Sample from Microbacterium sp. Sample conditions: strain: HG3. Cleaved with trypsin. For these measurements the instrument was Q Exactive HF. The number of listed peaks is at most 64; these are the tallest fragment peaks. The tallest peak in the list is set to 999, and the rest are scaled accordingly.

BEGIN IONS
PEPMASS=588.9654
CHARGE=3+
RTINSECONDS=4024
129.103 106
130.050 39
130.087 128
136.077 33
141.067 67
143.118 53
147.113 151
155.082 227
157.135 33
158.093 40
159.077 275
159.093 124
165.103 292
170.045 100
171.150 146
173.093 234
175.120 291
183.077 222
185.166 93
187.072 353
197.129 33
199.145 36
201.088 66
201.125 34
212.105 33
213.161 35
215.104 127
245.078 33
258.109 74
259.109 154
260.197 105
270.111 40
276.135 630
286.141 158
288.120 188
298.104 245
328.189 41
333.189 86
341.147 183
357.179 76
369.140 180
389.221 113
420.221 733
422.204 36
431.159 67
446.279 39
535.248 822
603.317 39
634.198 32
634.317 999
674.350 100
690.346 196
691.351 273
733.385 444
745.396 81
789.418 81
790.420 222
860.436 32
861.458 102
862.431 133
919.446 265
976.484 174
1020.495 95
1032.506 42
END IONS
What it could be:
- FQIVDAATGEVVDSSAR	very strong, 99%
Mods: none; Bonds covered: 13 of 16; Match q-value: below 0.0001
Fragment ions:
int. TG-H2O 141.067
int. AT-H2O 155.082
y1-NH3+ 158.093
int. TG 159.077
int. VV-CO 171.150
int. AT 173.093
y1+ 175.120
int. IV-CO 185.166
int. DA 187.072
int. VV 199.145
int. IV 213.161
int. VD 215.104
int. DAA 258.109
b2-NH3+ 259.109
int. TGE-H2O 270.111
b2+ 276.135
int. VDA 286.141
int. TGE 288.120
int. IVD 328.189
y3+ 333.189
int. VDAA 357.179
b3+ 389.221
y4+ 420.221
y5+ 535.248
b5+ 603.317
y6+ 634.317
b6+ 674.350
y7+ 733.385
b7+ 745.396
y8+ 862.431
y9+ 919.446
y10+ 1020.495
b10+ 1032.506